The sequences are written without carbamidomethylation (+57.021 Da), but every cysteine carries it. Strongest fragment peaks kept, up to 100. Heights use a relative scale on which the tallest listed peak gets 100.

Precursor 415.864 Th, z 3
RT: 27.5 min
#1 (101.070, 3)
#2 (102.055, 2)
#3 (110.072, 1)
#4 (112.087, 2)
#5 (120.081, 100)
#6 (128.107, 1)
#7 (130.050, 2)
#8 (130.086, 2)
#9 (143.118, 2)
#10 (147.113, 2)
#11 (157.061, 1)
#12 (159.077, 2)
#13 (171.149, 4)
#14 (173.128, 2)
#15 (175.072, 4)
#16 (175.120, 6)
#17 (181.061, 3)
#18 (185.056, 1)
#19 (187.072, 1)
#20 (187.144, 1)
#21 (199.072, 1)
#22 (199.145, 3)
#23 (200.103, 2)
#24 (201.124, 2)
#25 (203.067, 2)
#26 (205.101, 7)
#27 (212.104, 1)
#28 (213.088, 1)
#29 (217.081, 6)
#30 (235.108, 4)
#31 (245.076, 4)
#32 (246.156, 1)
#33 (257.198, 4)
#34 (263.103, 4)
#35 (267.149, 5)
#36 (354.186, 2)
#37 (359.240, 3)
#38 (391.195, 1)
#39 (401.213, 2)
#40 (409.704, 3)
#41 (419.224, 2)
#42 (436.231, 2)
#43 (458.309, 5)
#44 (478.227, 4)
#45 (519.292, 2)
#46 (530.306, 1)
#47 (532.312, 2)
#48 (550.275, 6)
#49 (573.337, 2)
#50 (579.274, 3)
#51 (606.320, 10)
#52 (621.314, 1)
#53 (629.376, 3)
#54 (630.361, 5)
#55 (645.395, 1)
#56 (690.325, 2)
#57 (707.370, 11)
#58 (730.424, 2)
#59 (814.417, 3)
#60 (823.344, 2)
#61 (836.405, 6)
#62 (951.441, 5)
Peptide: FFDETSTRDK
ID confidence: high
Next best: n/a
Formula: C54H80N14O20
Matched intensity: 61%
Backbone bonds with an ion: 6 of 9
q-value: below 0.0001
Precursor neutral mass: 1244.570 Da
Fragment matches:
102.055  immonium E
112.087  immonium R-NH3
120.081  immonium F
130.086  y1-NH3
147.113  y1
217.081  DE-CO internal
235.108  FD-CO internal
245.076  DE internal
263.103  FD internal
267.149  a2
354.186  y6++
401.213  y3-NH3
409.704  y7-H2O++
519.292  y4
606.320  y5
707.370  y6
836.405  y7
951.441  y8

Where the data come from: Conditions of this sample: material: cell pellet. Protein digestion was performed with trypsin. Data acquired on Q Exactive.